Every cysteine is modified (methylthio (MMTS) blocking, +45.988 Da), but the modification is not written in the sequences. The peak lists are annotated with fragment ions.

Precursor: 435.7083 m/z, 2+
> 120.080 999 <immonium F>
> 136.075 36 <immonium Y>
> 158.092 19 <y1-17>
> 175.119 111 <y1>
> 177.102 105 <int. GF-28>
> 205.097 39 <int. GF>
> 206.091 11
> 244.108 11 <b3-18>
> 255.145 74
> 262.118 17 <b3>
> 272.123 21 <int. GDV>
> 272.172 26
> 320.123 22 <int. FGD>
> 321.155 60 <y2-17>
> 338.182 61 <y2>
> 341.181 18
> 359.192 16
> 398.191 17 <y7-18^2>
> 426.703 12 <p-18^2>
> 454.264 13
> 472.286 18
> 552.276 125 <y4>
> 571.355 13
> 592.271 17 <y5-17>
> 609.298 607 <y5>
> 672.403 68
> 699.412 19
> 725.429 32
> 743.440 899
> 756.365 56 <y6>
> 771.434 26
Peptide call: GGFGDVYR (prob. 99%)
Modifications: none
Monoisotopic mass: 869.4032 Da
Intensity explained: 65%
Bonds covered: 5 of 7
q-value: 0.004
Observed mass: 869.402 Da
Specificity: one end was not made by the enzyme
Residues the ladder does not order: D5-V6

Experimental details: Sample organism: Marchantia polymorpha. The digest was prepared with trypsin. Tandem mass spectra were obtained on Orbitrap Exploris 480 by means of HCD fragmentation.